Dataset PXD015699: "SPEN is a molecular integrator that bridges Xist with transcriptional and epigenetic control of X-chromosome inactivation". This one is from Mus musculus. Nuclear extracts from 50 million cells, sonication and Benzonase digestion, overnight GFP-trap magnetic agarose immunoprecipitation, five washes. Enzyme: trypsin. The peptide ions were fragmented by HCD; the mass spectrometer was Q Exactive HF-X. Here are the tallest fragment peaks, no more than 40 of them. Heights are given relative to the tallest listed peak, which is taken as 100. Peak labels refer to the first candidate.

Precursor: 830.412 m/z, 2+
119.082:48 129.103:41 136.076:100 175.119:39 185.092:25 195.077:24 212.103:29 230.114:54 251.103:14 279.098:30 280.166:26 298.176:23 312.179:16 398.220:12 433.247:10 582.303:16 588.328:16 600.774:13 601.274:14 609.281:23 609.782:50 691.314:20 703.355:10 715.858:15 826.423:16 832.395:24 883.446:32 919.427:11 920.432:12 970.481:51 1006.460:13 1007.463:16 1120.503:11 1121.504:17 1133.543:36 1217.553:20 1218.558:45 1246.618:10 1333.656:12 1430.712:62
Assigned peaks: 136.08 (Imm-Y), 175.12 (y1), 185.09 (internal PS), 212.10 (b2-H2O), 230.11 (b2), 251.10 (internal YS), 280.17 (internal PSL-H2O), 298.18 (internal PSL), 582.30 (y4), 715.86 (y12 2+), 826.42 (y6), 883.45 (y7), 970.48 (y8), 1133.54 (y9), 1246.62 (y10), 1333.66 (y11), 1430.71 (y12)
Call: TQPSLYSGPFPFYR
P(correct): 99%
Chemical formula: C80H110N18O21; Matched intensity: 53%; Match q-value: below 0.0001; Measured neutral mass: 1658.809 Da; Stretches of unproven order: T1-Q2, P9-F10, P11-Y13